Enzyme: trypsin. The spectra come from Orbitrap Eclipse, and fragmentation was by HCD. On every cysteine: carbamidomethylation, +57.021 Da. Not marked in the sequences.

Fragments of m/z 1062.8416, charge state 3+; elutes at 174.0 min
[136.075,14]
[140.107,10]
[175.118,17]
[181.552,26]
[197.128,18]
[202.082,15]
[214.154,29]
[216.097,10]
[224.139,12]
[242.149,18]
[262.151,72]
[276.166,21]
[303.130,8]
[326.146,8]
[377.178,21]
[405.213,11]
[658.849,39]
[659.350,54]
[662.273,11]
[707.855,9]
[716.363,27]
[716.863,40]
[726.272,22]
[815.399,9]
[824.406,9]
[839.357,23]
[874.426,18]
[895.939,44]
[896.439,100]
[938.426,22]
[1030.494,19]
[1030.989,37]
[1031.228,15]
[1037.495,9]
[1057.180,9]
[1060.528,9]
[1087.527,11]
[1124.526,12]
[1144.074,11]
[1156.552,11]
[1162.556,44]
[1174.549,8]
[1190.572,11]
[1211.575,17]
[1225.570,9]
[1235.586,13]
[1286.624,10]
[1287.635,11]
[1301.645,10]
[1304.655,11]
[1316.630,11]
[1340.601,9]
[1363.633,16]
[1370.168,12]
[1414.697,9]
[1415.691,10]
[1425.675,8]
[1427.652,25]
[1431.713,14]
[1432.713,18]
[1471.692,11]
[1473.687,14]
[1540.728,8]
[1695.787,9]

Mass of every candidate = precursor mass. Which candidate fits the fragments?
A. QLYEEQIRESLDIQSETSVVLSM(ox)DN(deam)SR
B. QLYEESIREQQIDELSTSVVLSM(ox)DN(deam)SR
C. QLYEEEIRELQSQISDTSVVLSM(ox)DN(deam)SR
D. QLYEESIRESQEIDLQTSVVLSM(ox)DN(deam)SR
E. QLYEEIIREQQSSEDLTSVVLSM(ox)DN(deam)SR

Answer C: QLYEEEIRELQSQISDTSVVLSM(ox)DN(deam)SR. The b and y ion matches total 12 for A, 13 for B, 16 for C, 14 for D and 11 for E.

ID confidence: 0.99
Assignments:
  262.151 y2
  716.863 b11²⁺ isotope
  214.154 a2
  716.363 b11²⁺
  839.357 y7
  726.272 y6
  938.426 y8
  377.178 y3
  1432.713 b11 isotope
  874.426 y8-CH4SO
  242.149 b2
  175.118 y1
  1363.633 y13-CH4SO
  1431.713 b11
  136.075 imm. Y
  1124.526 y10
  224.139 b2-H2O
  1287.635 b10-NH3 isotope
  662.273 y6-CH4SO
  405.213 b3
  1190.572 b9
  1415.691 b11-NH3 isotope
  1286.624 b10-NH3
  1414.697 b11-NH3
  1037.495 y9
  1060.528 y10-CH4SO
  1340.601 y12
  815.399 b13-NH3²⁺
  1057.180 prec-NH3³⁺
  1225.570 y11
  707.855 b11-NH3²⁺
  1540.728 y14